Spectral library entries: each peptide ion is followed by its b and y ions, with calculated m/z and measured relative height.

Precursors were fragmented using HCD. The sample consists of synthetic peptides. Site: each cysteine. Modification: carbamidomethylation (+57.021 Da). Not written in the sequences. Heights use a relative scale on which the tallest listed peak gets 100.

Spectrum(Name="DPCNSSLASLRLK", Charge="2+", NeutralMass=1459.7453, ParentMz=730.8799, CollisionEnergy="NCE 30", peakList=[(147.113, 5, "y_1"), (213.087, 4, "b_2"), (260.197, 5, "y_2"), (373.118, 12, "b_3"), (416.298, 6, "y_3"), (487.161, 3, "b_4"), (529.382, 4, "y_4"), (574.193, 4, "b_5"), (616.414, 12, "y_5"), (624.840, 12, "y_11^2"), (657.827, 2, "b_12^2"), (673.366, 100, "y_12^2"), (687.451, 17, "y_6"), (774.309, 3, "b_7"), (800.535, 8, "y_7"), (887.567, 13, "y_8"), (974.599, 17, "y_9"), (1088.642, 18, "y_10"), (1248.673, 6, "y_11")])

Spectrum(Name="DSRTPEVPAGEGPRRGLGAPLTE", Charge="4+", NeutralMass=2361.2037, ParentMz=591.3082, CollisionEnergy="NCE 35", peakList=[(148.060, 37, "y_1"), (203.066, 1, "b_2"), (249.108, 23, "y_2"), (279.138, 5, "b_5^2"), (343.659, 9, "b_6^2"), (359.167, 4, "b_3"), (393.193, 4, "b_7^2"), (459.245, 3, "y_4"), (460.215, 8, "b_4"), (526.618, 5, "y_16^3"), (587.304, 2, "y_6"), (612.346, 8, "y_12^2"), (635.329, 8, "b_19^3"), (667.680, 3, "b_20^3"), (686.310, 68, "b_6"), (705.378, 19, "y_14^2"), (739.057, 5, "b_22^3"), (740.897, 14, "y_15^2"), (785.379, 18, "b_7"), (789.423, 100, "y_16^2"), (838.958, 3, "y_17^2")])

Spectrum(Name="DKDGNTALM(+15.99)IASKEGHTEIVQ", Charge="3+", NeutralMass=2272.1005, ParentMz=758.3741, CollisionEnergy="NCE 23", peakList=[(147.076, 100, "y_1"), (244.129, 20, "b_2"), (246.145, 70, "y_2"), (359.156, 10, "b_3"), (481.716, 10, "b_9^2"), (957.947, 30, "b_18^2"), (1014.489, 50, "b_19^2"), (1015.497, 30, "y_19^2"), (1064.023, 70, "b_20^2")])

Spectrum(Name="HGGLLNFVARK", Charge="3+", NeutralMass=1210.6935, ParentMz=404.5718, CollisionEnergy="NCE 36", peakList=[(147.113, 5, "y_1"), (195.088, 23, "b_2"), (237.163, 3, "y_4^2"), (252.109, 43, "b_3"), (303.214, 3, "y_2"), (365.193, 100, "b_4"), (374.251, 53, "y_3"), (473.319, 42, "y_4"), (478.277, 28, "b_5"), (592.320, 22, "b_6"), (620.388, 21, "y_5"), (734.431, 11, "y_6"), (739.389, 3, "b_7")])

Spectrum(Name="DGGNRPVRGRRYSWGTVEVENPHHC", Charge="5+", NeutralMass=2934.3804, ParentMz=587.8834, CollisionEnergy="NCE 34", peakList=[(179.048, 100, "y_1"), (227.087, 2, "y_3^2"), (275.613, 27, "y_4^2"), (316.107, 47, "y_2"), (332.635, 4, "y_5^2"), (397.156, 1, "y_6^2"), (446.690, 1, "y_7^2"), (453.166, 22, "y_3"), (455.236, 3, "b_9^2"), (500.221, 2, "b_5"), (533.287, 1, "b_10^2"), (550.219, 31, "y_4"), (553.285, 2, "b_14^3"), (572.293, 4, "b_15^3"), (605.975, 5, "b_16^3"), (638.998, 26, "b_17^3"), (664.262, 4, "y_5"), (682.012, 92, "b_18^3"), (696.342, 2, "b_7"), (715.035, 15, "b_19^3"), (747.356, 3, "y_18^3"), (758.049, 18, "b_20^3"), (793.305, 7, "y_6"), (796.063, 6, "b_21^3"), (1022.515, 2, "b_18^2")])

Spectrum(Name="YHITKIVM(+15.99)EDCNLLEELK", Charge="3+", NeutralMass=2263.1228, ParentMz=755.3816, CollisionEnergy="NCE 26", peakList=[(147.113, 10, "y_1"), (260.197, 15, "y_2"), (301.130, 100, "b_2"), (389.239, 10, "y_3"), (414.214, 20, "b_3"), (518.282, 10, "y_4"), (623.810, 10, "b_10^2"), (631.366, 15, "y_5"), (705.318, 5, "y_11^2"), (760.847, 10, "b_12^2"), (817.389, 15, "b_13^2"), (855.509, 5, "b_7"), (873.931, 5, "b_14^2"), (875.442, 5, "y_14^2"), (925.966, 30, "y_15^2"), (938.453, 5, "b_15^2"), (982.508, 95, "y_16^2"), (1002.974, 10, "b_16^2"), (1018.524, 10, "y_8"), (1133.551, 10, "y_9"), (1262.593, 10, "y_10")])

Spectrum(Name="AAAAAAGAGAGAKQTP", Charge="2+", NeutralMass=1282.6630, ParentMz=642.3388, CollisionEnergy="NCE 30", peakList=[(143.081, 22, "b_2"), (214.119, 72, "b_3"), (285.156, 90, "b_4"), (356.193, 100, "b_5"), (427.230, 37, "b_6"), (484.251, 37, "b_7"), (544.309, 12, "y_5"), (555.289, 20, "b_8"), (571.302, 2, "y_14^2"), (601.330, 22, "y_6"), (612.310, 13, "b_9"), (672.367, 17, "y_7"), (683.347, 9, "b_10"), (729.389, 42, "y_8"), (740.369, 4, "b_11"), (800.426, 15, "y_9"), (857.448, 58, "y_10"), (928.485, 38, "y_11"), (999.522, 21, "y_12"), (1070.559, 6, "y_13"), (1141.596, 2, "y_14")])

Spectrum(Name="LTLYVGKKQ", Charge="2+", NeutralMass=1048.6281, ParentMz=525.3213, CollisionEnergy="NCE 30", peakList=[(147.076, 23, "y_1"), (215.139, 60, "b_2"), (275.171, 21, "y_2"), (328.223, 9, "b_3"), (361.713, 21, "y_6^2"), (403.266, 5, "y_3"), (418.255, 77, "y_7^2"), (460.288, 61, "y_4"), (468.779, 44, "y_8^2"), (491.286, 14, "b_4"), (559.356, 81, "y_5"), (590.355, 4, "b_5"), (722.420, 100, "y_6"), (835.504, 63, "y_7"), (903.566, 12, "b_8"), (936.551, 16, "y_8")])

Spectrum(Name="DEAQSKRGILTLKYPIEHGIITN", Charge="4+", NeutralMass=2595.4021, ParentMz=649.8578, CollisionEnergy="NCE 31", peakList=[(133.061, 71, "y_1"), (234.108, 52, "y_2"), (245.077, 16, "b_2"), (316.114, 3, "b_3"), (347.193, 4, "y_3"), (408.204, 1, "b_7^2"), (444.173, 1, "b_4"), (493.257, 3, "b_9^2"), (497.272, 1, "y_9^2"), (535.298, 19, "b_14^3"), (549.799, 4, "b_10^2"), (567.649, 2, "b_15^3"), (600.323, 5, "b_11^2"), (648.358, 4, "b_17^3"), (656.865, 8, "b_12^2"), (694.044, 9, "b_18^3"), (713.052, 100, "b_19^3"), (720.912, 21, "b_13^2"), (750.746, 69, "b_20^3"), (783.400, 16, "y_7"), (784.785, 2, "y_21^3"), (788.441, 24, "b_21^3"), (802.444, 10, "b_14^2"), (815.401, 2, "b_7"), (822.123, 5, "b_22^3"), (896.484, 2, "y_8"), (907.512, 2, "b_16^2"), (972.033, 3, "b_17^2"), (993.536, 4, "y_9"), (1040.563, 2, "b_18^2"), (1069.074, 2, "b_19^2"), (1098.590, 1, "b_10"), (1125.616, 2, "b_20^2"), (1312.722, 1, "b_12")])

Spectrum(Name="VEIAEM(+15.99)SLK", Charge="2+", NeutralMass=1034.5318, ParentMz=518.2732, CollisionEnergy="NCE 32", peakList=[(147.113, 9, "y_1"), (229.118, 100, "b_2"), (260.197, 4, "y_2"), (342.202, 5, "b_3"), (347.229, 7, "y_3"), (347.676, 4, "y_6^2"), (404.218, 5, "y_7^2"), (494.264, 10, "y_4"), (623.307, 21, "y_5"), (694.344, 63, "y_6"), (807.428, 77, "y_7"), (936.471, 18, "y_8")])